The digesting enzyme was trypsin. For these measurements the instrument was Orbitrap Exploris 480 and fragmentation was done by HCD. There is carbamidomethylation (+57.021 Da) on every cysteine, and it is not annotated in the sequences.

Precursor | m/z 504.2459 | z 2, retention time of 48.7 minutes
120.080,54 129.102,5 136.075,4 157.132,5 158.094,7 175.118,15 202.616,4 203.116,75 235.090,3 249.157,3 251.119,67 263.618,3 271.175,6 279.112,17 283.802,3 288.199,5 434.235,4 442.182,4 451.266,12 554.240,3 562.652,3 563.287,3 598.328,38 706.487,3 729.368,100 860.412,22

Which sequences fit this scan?
FMMFYIR
Reliability: near certain

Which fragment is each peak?
175.118 y1 +R, 288.199 y2 +I, 451.266 y3 +Y, 598.328 y4 +F, 729.368 y5 +M, 860.412 y6 +M, 279.112 b2 +FM, 158.094 y1-NH3, 271.175 y2-NH3, 434.235 y3-NH3, 251.119 a2, 120.080 imm. F, 136.075 imm. Y

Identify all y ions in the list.
y1, y2, y3, y4, y5 and y6.

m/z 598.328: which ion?
The peak at m/z 598.328 comes from y4, that is, the last 4 residues (FYIR), charge 1+.

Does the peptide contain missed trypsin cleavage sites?
No site was missed.